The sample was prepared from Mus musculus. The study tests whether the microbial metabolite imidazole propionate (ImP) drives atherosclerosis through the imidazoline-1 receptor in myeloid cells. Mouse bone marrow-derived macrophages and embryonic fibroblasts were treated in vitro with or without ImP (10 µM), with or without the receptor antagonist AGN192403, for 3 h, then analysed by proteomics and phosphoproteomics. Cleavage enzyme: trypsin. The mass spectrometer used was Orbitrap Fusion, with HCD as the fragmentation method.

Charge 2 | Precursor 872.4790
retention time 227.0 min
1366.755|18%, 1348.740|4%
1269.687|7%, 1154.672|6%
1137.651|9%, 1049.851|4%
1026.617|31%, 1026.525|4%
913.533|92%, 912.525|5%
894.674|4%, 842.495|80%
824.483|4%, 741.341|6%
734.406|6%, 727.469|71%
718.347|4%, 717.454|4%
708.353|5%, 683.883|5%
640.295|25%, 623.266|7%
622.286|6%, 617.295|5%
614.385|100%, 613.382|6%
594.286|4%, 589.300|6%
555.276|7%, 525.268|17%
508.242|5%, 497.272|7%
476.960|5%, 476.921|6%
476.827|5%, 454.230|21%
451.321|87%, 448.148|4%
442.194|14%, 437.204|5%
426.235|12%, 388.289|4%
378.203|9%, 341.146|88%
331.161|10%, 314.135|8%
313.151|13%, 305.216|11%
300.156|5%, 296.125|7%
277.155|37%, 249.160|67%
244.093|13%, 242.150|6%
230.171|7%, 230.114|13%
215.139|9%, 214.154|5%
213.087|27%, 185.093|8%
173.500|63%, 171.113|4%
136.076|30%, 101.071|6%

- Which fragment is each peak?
  451.321 [y1 +K[TMTpro]] | 614.385 [y2 +Y] | 727.469 [y3 +L] | 842.495 [y4 +D] | 913.533 [y5 +A] | 1026.617 [y6 +L] | 1154.672 [y7 +Q] | 1366.755 [y9 +PD] | 683.883 [y9++] | 734.406 [y10++ +T] | 277.155 [b2 +YI] | 378.203 [b3 +T] | 718.347 [b6 +PDQ] | 824.483 [y4-H2O] | 1137.651 [y7-NH3] | 1348.740 [y9-H2O] | 249.160 [a2] | 185.093 [PD-CO internal] | 213.087 [PD internal] | 214.154 [QL-CO internal] | 215.139 [IT internal] | 242.150 [QL internal] | 244.093 [DQ internal] | 296.125 [TPD-H2O internal] | 300.156 [LAD internal] | 314.135 [TPD internal] | 341.146 [PDQ internal] | 442.194 [TPDQ internal] | 454.230 [PDQL internal] | 525.268 [PDQLA internal] | 640.295 [PDQLAD internal] | 101.071 [imm Q] | 136.076 [imm Y] | 305.216 [tag ion]

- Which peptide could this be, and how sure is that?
  YITPDQLADLYK[TMTpro] [99%]

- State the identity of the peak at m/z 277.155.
  Identity of m/z 277.155: b2 - the first 2 residues (YI), charge 1+.

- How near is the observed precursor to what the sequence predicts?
  Error in ppm: +1.1 (calculated m/z 872.4780).

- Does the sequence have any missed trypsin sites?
  There are none.

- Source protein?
  Alpha-enolase (Eno1, P17182), residues 270 to 281.